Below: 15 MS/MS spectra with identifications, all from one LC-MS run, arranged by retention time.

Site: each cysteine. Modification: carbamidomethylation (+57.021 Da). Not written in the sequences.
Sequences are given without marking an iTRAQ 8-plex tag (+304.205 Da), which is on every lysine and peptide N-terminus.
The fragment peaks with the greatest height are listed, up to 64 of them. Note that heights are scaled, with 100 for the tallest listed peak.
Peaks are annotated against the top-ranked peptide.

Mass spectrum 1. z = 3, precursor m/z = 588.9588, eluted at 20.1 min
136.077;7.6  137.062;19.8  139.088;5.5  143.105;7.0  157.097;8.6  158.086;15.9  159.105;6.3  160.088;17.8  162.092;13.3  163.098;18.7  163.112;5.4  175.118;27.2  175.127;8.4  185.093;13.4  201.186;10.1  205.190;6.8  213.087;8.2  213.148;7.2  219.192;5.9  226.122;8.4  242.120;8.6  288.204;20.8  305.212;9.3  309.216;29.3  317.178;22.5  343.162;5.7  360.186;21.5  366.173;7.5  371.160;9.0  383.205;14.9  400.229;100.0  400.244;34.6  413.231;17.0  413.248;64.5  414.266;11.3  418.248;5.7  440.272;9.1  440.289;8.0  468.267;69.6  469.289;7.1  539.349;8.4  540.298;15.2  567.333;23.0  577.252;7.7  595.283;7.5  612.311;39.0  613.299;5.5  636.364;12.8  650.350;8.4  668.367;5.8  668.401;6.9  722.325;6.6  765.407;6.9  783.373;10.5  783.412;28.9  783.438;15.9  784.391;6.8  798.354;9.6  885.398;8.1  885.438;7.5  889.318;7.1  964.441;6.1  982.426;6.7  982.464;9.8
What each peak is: {"y1 +R": 175.118, "y3 +PQ": 400.229, "y5 +PD": 612.311, "y8 +SGE": 885.398, "y9 +P": 982.464, "b1 +Y": 468.267, "b2 +V": 567.333, "b3 +T": 668.401, "b4 +D": 783.412, "y3-NH3": 383.205, "y5-NH3": 595.283, "y9-H2O": 964.441, "b4-H2O": 765.407, "a1": 440.289, "a2": 539.349, "immonium Y": 136.077, "cleaved tag": 305.212}
Interpretation: YVTDPSGEPDPQR
Reliability: very high
Other contenders: nothing close
Theoretical neutral mass: 1763.8633 Da
Protein match: NADH dehydrogenase [ubiquinone] 1 beta subcomplex subunit 7 (NDUFB7, A0ABI8AS26)
Position in protein: 9-21
Observed mass: 1763.855 Da
Order not shown by the fragments: S6-E8, P9-D10, P11-Q12

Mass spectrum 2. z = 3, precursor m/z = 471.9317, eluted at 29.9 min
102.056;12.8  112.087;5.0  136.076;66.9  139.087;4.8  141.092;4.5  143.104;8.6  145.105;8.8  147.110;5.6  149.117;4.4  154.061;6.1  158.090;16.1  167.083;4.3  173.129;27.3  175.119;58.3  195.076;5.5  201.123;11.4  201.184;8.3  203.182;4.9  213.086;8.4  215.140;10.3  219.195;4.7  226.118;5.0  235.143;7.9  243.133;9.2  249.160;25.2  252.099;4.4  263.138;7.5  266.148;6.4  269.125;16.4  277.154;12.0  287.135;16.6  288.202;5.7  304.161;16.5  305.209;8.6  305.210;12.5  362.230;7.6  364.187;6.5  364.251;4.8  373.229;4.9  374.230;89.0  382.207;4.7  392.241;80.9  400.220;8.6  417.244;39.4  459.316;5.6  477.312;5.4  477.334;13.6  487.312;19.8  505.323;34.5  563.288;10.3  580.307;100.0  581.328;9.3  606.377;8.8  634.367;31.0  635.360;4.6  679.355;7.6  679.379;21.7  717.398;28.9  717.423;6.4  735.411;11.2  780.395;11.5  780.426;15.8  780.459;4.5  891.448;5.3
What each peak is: {"y1 +R": 175.119, "y2 +E": 304.161, "y3 +L": 417.244, "y4 +Y": 580.307, "y5 +V": 679.379, "y6 +T": 780.426, "b1 +S": 392.241, "b2 +L": 505.323, "b3 +E": 634.367, "b4 +T": 735.411, "y1-NH3": 158.090, "y2-NH3": 287.135, "y3-NH3": 400.220, "y4-NH3": 563.288, "y6-NH3^2": 382.207, "y7-H2O": 891.448, "b2-H2O": 487.312, "b4-H2O": 717.398, "a1": 364.251, "a2": 477.334, "a3": 606.377, "internal-TV-CO": 173.129, "internal-TV": 201.123, "internal-LE-CO": 215.140, "internal-VY-CO": 235.143, "internal-LE": 243.133, "internal-YL-CO": 249.160, "internal-VY": 263.138, "internal-YL": 277.154, "internal-TVY": 364.187, "immonium E": 102.056, "immonium R-NH3": 112.087, "immonium Y": 136.076, "cleaved tag": 305.210}
Interpretation: SLETVYLER
Reliability: very high
Other contenders: nothing close
Theoretical neutral mass: 1412.7818 Da
Protein match: Protein phosphatase 1 regulatory subunit 7 (PPP1R7, A0ABI7XGP7)
Position in protein: 316-324
Observed mass: 1412.773 Da
Order not shown by the fragments: none

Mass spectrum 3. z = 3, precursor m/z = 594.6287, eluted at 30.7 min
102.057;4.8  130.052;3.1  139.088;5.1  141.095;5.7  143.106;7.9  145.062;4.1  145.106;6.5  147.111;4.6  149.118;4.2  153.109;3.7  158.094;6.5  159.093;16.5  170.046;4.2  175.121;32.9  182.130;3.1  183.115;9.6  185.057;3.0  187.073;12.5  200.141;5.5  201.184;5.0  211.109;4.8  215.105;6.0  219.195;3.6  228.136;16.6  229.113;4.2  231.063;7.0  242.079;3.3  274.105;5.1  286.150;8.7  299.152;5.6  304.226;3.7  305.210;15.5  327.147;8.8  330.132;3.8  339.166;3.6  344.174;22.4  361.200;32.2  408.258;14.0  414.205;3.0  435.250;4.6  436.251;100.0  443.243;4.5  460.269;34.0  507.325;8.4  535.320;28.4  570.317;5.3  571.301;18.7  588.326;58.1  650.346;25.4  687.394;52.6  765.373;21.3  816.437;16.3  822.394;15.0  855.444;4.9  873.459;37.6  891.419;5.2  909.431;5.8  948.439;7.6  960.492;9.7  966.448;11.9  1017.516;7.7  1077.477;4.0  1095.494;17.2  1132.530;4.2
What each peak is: {"y1 +R": 175.121, "y2 +W": 361.200, "y3 +V": 460.269, "y4 +Q": 588.326, "y5 +V": 687.394, "y6 +E": 816.437, "y7 +G": 873.459, "y8 +S": 960.492, "y9 +G": 1017.516, "y10 +D": 1132.530, "b1 +M": 436.251, "b2 +V": 535.320, "b3 +D": 650.346, "b4 +D": 765.373, "b5 +G": 822.394, "b6 +S": 909.431, "b7 +G": 966.448, "b8 +E": 1095.494, "y1-NH3": 158.094, "y2-NH3": 344.174, "y3-NH3": 443.243, "y4-H2O": 570.317, "y4-NH3": 571.301, "y4-NH3^2": 286.150, "y7-H2O": 855.444, "b6-H2O": 891.419, "b7-H2O": 948.439, "b8-H2O": 1077.477, "a1": 408.258, "a2": 507.325, "internal-GS": 145.062, "internal-GE": 187.073, "internal-VQ-CO": 200.141, "internal-VD": 215.105, "internal-VQ": 228.136, "internal-DD": 231.063, "internal-SGE": 274.105, "internal-VDD": 330.132, "immonium E": 102.057, "immonium W": 159.093, "cleaved tag": 305.210}
Interpretation: MVDDGSGEVQVWR
Reliability: very high
Other contenders: nothing close
Theoretical neutral mass: 1780.8721 Da
Protein match: Villin-1 (VIL1, A0ABI7YPH3)
Position in protein: 392-404
Observed mass: 1780.864 Da
Order not shown by the fragments: none

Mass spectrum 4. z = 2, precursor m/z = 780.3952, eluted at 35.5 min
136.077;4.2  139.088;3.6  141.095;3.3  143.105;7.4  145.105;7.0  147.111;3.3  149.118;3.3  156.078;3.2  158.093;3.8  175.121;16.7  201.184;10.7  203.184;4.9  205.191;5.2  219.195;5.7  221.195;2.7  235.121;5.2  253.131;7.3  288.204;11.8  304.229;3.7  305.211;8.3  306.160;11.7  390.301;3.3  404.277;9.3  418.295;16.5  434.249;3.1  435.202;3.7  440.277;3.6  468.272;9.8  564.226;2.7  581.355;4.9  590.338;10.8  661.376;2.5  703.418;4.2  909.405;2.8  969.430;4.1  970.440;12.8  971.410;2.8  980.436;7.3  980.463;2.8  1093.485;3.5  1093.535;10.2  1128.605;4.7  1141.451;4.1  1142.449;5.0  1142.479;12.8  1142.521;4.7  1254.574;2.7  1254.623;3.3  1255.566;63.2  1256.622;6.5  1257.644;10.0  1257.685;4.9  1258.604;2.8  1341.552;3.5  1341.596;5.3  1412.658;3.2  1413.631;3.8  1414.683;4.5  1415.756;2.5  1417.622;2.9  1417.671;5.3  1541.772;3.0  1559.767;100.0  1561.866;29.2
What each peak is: {"y1 +R": 175.121, "y2 +M": 306.160, "y3 +E": 435.202, "b1 +Y": 468.272, "b2 +L": 581.355, "b7": 1254.623, "y1-NH3": 158.093, "a1": 440.277, "immonium Y": 136.077, "cleaved tag": 305.211}
Interpretation: YLCRVEEMR
Reliability: high
Other contenders: nothing close
Theoretical neutral mass: 1558.7903 Da
Protein match: NADH dehydrogenase [ubiquinone] iron-sulfur protein 2, mitochondrial (NDUFS2, A0ABI7XYQ6)
Position in protein: 397-405
Observed mass: 1558.776 Da
Order not shown by the fragments: C3-E6

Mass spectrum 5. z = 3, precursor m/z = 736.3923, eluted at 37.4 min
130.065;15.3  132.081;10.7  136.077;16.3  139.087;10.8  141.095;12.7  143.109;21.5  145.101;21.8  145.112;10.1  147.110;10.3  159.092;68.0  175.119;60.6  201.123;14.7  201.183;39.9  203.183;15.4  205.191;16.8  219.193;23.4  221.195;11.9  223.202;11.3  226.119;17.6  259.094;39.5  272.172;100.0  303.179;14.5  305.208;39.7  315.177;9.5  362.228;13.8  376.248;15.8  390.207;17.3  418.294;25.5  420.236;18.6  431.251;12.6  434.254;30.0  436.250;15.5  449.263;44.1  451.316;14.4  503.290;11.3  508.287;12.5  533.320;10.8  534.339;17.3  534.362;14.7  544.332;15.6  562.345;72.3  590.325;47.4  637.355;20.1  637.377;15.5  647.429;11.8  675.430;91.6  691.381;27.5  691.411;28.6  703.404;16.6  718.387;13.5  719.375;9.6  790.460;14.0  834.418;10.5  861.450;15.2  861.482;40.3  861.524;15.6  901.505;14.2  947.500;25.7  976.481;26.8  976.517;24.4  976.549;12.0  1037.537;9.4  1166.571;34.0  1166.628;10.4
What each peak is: {"y1 +R": 175.119, "y2 +Q": 303.179, "y3 +S": 390.207, "y4 +L": 503.290, "y5 +S": 590.325, "y6 +L": 703.404, "y8 +GT": 861.482, "y8^2": 431.251, "y9 +D": 976.517, "b1 +G": 362.228, "b2 +S": 449.263, "b3 +L": 562.345, "b4 +L": 675.430, "b5 +W": 861.524, "b3-H2O": 544.332, "a3": 534.362, "immonium W": 159.092}
Interpretation: GSLLWNQQDGTLSLSQR
Reliability: very high
Other contenders: nothing close
Theoretical neutral mass: 2206.1649 Da
Protein match: ER membrane protein complex subunit 10 (EMC10, A0ABI8ALA6)
Position in protein: 72-88
Observed mass: 2206.155 Da
Order not shown by the fragments: N6-Q8, G10-T11

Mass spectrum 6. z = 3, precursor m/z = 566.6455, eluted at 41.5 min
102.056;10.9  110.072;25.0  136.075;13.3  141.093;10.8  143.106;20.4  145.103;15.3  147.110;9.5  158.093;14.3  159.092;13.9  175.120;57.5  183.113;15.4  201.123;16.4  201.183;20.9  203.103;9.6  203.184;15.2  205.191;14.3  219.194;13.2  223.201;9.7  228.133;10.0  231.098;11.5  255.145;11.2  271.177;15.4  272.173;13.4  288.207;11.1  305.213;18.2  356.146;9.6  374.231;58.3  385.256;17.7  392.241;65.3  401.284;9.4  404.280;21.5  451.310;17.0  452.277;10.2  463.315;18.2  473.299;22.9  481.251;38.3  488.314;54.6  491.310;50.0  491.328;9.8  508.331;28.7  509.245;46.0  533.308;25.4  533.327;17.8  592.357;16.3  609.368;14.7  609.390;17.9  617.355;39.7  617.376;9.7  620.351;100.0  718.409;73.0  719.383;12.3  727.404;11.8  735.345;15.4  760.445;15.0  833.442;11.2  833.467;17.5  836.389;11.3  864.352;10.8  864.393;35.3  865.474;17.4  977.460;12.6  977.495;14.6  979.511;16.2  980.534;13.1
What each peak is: {"y1 +R": 175.120, "y2 +L": 288.207, "y3 +L": 401.284, "y4 +S": 488.314, "y5 +E": 617.355, "y6 +T": 718.409, "y7 +F": 865.474, "y8 +N": 979.511, "b1 +S": 392.241, "b2 +V": 491.310, "b3 +E": 620.351, "b5 +VN": 833.467, "b6 +F": 980.534, "y1-NH3": 158.093, "y2-NH3": 271.177, "y8-H2O^2": 481.251, "b2-H2O": 473.299, "a2": 463.315, "a3": 592.357, "internal-SL-H2O": 183.113, "internal-SL": 201.123, "internal-TE-CO": 203.103, "internal-TE": 231.098, "cleaved tag": 305.213}
Interpretation: SVEVNFTESLLR
Reliability: very high
Other contenders: nothing close
Theoretical neutral mass: 1696.9303 Da
Protein match: Programmed cell death protein 10 dimerisation domain-containing protein (PDCD10, A0ABI7WU57)
Position in protein: 71-82
Observed mass: 1696.915 Da
Order not shown by the fragments: none

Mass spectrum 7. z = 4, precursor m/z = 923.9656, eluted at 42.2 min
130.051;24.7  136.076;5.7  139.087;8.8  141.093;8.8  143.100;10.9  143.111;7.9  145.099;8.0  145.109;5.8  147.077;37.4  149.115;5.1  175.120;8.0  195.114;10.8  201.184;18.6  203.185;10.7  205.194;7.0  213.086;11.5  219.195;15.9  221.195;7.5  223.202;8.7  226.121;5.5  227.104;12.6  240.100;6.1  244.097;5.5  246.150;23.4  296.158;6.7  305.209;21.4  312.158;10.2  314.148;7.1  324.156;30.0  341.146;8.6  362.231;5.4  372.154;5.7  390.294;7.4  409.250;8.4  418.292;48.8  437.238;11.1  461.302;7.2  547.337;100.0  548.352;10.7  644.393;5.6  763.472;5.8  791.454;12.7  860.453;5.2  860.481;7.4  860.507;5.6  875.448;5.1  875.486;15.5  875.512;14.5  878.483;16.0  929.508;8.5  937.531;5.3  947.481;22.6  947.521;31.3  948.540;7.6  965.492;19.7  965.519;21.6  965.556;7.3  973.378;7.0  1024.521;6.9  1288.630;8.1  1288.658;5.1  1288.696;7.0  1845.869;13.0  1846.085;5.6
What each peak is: {"y1 +Q": 147.077, "y2 +V": 246.150, "b1 +I": 418.292, "b2 +E": 547.337, "b3 +P": 644.393, "b4 +F": 791.454, "b5 +S": 878.483, "b6 +S": 965.519, "b9 +PPE": 1288.658, "y1-NH3": 130.051, "b5-H2O": 860.481, "b6-H2O": 947.521, "a1": 390.294, "internal-PP": 195.114, "internal-PD": 213.086, "internal-EP": 227.104, "internal-PPE": 324.156, "internal-PQD": 341.146, "internal-PPEL": 437.238, "internal-PDVMK": 875.486, "cleaved tag": 305.209}
Interpretation: IEPFSSPPELPDVMKPQDSGSSANEQAVQ
Reliability: high
Other contenders: nothing close
Theoretical neutral mass: 3691.8501 Da
Protein match: Elongin B (ELOB, A0ABI7WK18)
Position in protein: 117-145
Observed mass: 3691.833 Da
Order not shown by the fragments: P7-E9, L10-A27

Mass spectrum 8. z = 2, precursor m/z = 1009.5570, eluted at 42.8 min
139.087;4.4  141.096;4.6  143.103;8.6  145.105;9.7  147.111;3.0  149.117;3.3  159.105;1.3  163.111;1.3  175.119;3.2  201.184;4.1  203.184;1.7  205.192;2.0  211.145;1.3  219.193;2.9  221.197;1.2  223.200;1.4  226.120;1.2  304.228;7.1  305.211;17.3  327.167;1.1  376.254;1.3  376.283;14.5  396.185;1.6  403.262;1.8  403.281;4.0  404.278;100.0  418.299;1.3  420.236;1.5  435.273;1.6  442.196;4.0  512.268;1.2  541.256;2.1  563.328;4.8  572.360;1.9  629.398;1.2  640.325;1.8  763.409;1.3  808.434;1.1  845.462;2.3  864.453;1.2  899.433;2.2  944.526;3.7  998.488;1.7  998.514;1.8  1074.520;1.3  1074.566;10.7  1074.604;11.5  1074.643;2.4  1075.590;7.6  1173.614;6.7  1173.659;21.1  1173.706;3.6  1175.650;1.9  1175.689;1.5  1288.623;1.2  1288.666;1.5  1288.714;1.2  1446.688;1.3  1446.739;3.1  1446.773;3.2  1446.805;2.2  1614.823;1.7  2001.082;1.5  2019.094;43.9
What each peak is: {"y1 +R": 175.119, "y3 +LF": 435.273, "y4 +Q": 563.328, "y6 +AE": 763.409, "y7 +T": 864.453, "y9 +PL": 1074.604, "y10 +V": 1173.659, "y11 +D": 1288.666, "y13 +GT": 1446.773, "y15 +PA": 1614.823, "b1 +V": 404.278, "b3 +PA": 572.360, "b4 +G": 629.398, "b6 +TD": 845.462, "b7 +V": 944.526, "a1": 376.283, "internal-PL": 211.145, "internal-PAG": 226.120, "internal-PAGT": 327.167, "internal-PLTAE": 512.268, "internal-PAGTDV": 541.256, "internal-PLTAEQ": 640.325, "cleaved tag": 305.211}
Interpretation: VPAGTDVPLTAEQLFR
Reliability: very high
Other contenders: nothing close
Theoretical neutral mass: 2017.1151 Da
Protein match: Mitochondrial ribosomal protein L41 (MRPL41, A0ABI8ANS6)
Position in protein: 76-91
Observed mass: 2017.099 Da
Order not shown by the fragments: P2-A3, P8-L9, A11-E12, L14-F15

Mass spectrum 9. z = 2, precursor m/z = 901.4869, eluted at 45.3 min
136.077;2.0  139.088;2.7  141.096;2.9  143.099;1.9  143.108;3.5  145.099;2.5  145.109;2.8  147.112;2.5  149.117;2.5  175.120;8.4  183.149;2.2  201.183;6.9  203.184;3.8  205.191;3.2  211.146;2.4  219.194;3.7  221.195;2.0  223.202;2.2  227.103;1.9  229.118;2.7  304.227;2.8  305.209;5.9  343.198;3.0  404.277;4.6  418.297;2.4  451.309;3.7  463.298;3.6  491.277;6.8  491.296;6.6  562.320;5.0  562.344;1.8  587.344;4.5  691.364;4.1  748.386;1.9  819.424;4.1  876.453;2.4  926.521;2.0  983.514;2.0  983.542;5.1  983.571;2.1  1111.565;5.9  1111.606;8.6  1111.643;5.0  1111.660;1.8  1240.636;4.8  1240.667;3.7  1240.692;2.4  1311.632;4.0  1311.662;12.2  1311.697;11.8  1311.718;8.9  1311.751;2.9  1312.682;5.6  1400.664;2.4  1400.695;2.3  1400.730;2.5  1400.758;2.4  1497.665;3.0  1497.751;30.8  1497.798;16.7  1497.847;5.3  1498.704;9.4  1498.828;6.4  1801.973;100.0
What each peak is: {"y1 +R": 175.120, "y5": 587.344, "y8 +PLE": 926.521, "y9 +G": 983.542, "y11 +GA": 1111.606, "y12 +E": 1240.667, "y13 +A": 1311.697, "b1 +W": 491.296, "b2 +A": 562.320, "b3 +E": 691.364, "b4 +G": 748.386, "b5 +A": 819.424, "b6 +G": 876.453, "b12": 1498.828, "a1": 463.298, "prec": 1801.973, "cleaved tag": 305.209}
Interpretation: WAEGAGPLEVLAER
Reliability: very high
Other contenders: nothing close
Theoretical neutral mass: 1800.9677 Da
Protein match: Molecule interacting with CasL protein 1 (MICAL1, A0ABI7VWA0)
Position in protein: 462-475
Observed mass: 1800.959 Da
Order not shown by the fragments: P7-E9, V10-A12

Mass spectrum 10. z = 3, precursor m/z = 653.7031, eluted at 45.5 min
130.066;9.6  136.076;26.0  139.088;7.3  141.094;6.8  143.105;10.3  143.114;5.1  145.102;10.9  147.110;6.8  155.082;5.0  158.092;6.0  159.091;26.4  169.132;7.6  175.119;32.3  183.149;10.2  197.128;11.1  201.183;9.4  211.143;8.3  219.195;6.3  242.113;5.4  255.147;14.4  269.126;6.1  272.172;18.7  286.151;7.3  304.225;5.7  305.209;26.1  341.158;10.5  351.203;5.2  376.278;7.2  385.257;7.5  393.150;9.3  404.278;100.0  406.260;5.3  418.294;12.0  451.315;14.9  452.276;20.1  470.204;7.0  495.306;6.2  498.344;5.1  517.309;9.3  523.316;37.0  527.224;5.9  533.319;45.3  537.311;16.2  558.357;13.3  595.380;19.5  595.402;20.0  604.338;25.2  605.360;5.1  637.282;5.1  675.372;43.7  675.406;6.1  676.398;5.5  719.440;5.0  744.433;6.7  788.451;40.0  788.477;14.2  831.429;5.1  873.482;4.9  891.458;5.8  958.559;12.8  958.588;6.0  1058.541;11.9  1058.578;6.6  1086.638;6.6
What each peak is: {"y1 +R": 175.119, "y4 +TLQ": 517.309, "y5 +S": 604.338, "y6 +A": 675.372, "y7 +L": 788.451, "y9 +GI": 958.559, "y11 +GA": 1086.638, "b1 +V": 404.278, "b3 +PG": 558.357, "b4 +W": 744.433, "b5 +E": 873.482, "b8 +GAG": 1058.541, "y1-NH3": 158.092, "y2-NH3": 286.151, "internal-PGW": 341.158, "internal-PGWE": 470.204, "internal-PGWEG": 527.224, "immonium W": 159.091}
Interpretation: VPGWEGAGILASTLQR
Reliability: very high
Other contenders: nothing close
Theoretical neutral mass: 1958.0892 Da
Protein match: A-kinase anchor protein 2 C-terminal domain-containing protein (MISP, A0ABI8A4P2)
Position in protein: 498-513
Observed mass: 1958.087 Da
Order not shown by the fragments: P2-G3, G6-A7, T13-Q15

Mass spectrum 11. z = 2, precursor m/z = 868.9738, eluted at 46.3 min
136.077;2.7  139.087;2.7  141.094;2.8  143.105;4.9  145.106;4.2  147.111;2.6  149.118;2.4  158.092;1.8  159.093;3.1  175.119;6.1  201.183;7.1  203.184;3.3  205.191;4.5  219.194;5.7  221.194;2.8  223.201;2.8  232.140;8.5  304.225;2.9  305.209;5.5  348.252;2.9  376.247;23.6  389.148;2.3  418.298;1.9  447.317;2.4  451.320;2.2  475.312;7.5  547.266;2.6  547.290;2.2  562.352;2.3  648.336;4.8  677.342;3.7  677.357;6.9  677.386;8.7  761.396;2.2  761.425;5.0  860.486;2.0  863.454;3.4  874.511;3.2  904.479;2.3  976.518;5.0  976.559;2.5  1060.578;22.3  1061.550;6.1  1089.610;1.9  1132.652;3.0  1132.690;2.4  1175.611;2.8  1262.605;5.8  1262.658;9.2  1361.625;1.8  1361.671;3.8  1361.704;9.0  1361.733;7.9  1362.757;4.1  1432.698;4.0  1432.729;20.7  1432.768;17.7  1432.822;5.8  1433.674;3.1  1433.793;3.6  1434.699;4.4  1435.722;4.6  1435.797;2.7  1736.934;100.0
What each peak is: {"y1 +R": 175.119, "y2 +G": 232.140, "y5 +SVE": 547.290, "y6 +T": 648.336, "y7 +I": 761.425, "y8 +L": 874.511, "y9 +W": 1060.578, "y10 +D": 1175.611, "y11 +S": 1262.658, "y12 +V": 1361.704, "b1 +A": 376.247, "b2 +V": 475.312, "b3 +S": 562.352, "b4 +D": 677.386, "b5 +W": 863.454, "b6 +L": 976.559, "b7 +I": 1089.610, "y1-NH3": 158.092, "a1": 348.252, "a2": 447.317, "internal-SDW": 389.148, "immonium W": 159.093}
Interpretation: AVSDWLITSVEGR
Reliability: very high
Other contenders: nothing close
Theoretical neutral mass: 1735.9412 Da
Protein match: Nicalin (NCLN, A0ABI8ARF0)
Position in protein: 195-207
Observed mass: 1735.933 Da
Order not shown by the fragments: S9-E11

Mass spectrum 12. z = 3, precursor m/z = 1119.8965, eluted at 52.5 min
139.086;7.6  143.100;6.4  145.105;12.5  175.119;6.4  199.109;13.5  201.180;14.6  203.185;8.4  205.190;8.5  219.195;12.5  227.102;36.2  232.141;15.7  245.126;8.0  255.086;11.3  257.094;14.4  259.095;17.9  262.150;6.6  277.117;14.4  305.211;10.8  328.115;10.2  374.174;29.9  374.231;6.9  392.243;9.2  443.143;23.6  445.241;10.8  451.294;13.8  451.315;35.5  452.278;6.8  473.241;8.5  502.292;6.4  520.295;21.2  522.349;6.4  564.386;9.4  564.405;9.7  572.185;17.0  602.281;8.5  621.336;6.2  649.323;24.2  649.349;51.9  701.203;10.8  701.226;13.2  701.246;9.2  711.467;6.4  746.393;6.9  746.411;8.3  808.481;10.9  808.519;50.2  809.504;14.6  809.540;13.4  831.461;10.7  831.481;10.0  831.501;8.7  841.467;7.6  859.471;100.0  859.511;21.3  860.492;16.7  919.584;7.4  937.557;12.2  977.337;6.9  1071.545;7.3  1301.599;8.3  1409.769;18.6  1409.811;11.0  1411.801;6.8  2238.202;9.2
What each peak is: {"y1 +K": 451.315, "y2 +L": 564.405, "y3 +F": 711.467, "y4 +P": 808.519, "y5 +E": 937.557, "y9": 1409.811, "b1 +S": 392.243, "b2 +Q": 520.295, "b3 +E": 649.349, "b4 +P": 746.393, "b5 +L": 859.471, "b7 +PD": 1071.545, "b9 +DD": 1301.599, "b2-H2O": 502.292, "b5-H2O": 841.467, "a3": 621.336, "a5": 831.481, "internal-PEFVE": 602.281, "internal-PDDDEE": 701.226, "cleaved tag": 305.211}
Interpretation: SQEPLPDDDEEFELPEFVEPFLK
Reliability: very high
Other contenders: nothing close
Theoretical neutral mass: 3356.6801 Da
Protein match: MPN domain-containing protein (PRPF8, A0ABI8AJX8)
Position in protein: 402-424
Observed mass: 3356.668 Da
Order not shown by the fragments: P6-D7, E10-L14, P15-V18

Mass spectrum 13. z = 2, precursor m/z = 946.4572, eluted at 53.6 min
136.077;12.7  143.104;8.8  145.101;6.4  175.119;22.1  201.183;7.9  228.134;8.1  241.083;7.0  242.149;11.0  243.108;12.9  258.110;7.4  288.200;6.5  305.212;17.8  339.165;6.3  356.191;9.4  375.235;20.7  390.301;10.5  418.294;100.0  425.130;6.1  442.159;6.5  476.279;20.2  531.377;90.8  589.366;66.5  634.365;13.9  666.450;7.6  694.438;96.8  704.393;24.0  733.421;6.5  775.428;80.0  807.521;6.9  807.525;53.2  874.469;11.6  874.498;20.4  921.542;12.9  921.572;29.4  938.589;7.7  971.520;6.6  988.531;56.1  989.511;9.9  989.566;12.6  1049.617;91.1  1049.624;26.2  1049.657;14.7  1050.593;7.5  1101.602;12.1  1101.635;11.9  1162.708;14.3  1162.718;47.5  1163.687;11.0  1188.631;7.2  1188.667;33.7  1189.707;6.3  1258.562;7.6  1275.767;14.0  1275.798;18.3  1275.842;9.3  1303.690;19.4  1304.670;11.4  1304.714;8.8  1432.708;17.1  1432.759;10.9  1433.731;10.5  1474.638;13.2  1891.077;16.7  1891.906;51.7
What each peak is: {"y1 +R": 175.119, "y10": 1258.562, "y12 +TD": 1474.638, "b1 +I": 418.294, "b3 +TD": 634.365, "a1": 390.301, "cleaved tag": 305.212}
Interpretation: ITDVIM[+15.9949]AFQAM[+15.9949]CR
Reliability: high
Other contenders: nothing close
Theoretical neutral mass: 1890.9309 Da
Protein match: Myosin heavy chain 11 (MYH11, A0ABI7XLU1)
Position in protein: 793-805
Observed mass: 1890.900 Da
Order not shown by the fragments: T2-D3, V4-C12
Likely co-fragmented peptide: IIYLNQLLQEDSLNVADLTSLR (3+), giving y2 288.200, y3 375.235, y4 476.279, b2 531.377, y5 589.366, b3 694.438, y6 704.393, y7 775.428, b4 807.521, y8 874.498, y9 988.531, b6 1049.624, b7 1162.708, y13 1432.708

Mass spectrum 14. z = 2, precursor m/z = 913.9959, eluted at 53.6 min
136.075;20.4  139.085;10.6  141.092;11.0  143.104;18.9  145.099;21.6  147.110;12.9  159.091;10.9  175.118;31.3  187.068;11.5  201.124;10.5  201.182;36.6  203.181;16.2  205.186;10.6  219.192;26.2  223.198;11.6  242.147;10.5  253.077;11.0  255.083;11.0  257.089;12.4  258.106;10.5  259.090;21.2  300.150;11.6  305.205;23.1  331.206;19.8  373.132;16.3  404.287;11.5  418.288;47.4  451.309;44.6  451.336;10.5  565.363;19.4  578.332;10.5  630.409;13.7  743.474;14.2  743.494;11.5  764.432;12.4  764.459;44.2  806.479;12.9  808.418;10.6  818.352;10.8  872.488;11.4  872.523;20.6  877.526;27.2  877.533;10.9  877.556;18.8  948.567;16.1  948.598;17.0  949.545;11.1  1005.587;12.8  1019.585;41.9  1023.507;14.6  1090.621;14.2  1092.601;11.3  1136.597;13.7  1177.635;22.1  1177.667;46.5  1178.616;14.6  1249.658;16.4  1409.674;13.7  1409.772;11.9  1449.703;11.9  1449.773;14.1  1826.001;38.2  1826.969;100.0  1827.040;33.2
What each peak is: {"y1 +R": 175.118, "y3 +GV": 331.206, "y9": 1023.507, "y10 +I": 1136.597, "y11 +L": 1249.658, "b2 +LC": 578.332}
Interpretation: LCLISTFLEDGVR
Reliability: high
Other contenders: nothing close
Theoretical neutral mass: 1825.9915 Da
Protein match: Surfeit locus protein 4 (SURF4, A0ABI7VTG1)
Position in protein: 37-49
Observed mass: 1825.977 Da
Order not shown by the fragments: L1-C2, S5-D10, G11-V12

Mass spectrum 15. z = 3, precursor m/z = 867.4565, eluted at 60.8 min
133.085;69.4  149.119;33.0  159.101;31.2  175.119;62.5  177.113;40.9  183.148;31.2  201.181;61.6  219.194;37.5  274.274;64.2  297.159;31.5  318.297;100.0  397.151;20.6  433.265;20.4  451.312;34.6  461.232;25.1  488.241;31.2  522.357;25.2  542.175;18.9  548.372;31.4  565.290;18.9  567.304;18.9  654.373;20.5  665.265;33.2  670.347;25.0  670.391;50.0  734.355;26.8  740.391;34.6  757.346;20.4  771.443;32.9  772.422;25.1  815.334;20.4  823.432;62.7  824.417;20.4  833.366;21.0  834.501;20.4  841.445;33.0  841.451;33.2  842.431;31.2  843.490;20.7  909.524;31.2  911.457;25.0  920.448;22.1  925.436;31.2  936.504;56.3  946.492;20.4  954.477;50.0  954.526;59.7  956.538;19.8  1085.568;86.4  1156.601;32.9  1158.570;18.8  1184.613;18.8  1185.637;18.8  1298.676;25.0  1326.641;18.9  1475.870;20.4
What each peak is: {"y1 +R": 175.119, "y6": 670.391, "y7 +T": 771.443, "y11": 1156.601, "b5": 740.391, "b6 +T": 841.445, "b7 +I": 954.526, "b8 +M": 1085.568, "b6-H2O": 823.432, "b7-H2O": 936.504}
Interpretation: GAGSYTIMVLFADQATPTSPIR
Reliability: high
Other contenders: nothing close
Theoretical neutral mass: 2599.3623 Da
Protein match: Calponin-homology (CH) domain-containing protein (FLNA, A0ABI7VSR4)
Position in protein: 842-863
Observed mass: 2599.348 Da
Order not shown by the fragments: G1-Y5, V9-F11, A12-A15, P17-I21

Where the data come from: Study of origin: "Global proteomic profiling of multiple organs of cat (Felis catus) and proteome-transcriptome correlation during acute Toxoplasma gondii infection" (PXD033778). The sample was obtained from Felis catus. Sample conditions: time: 7 days post-infection. Protease for the digest: trypsin. Instrument: TripleTOF 5600.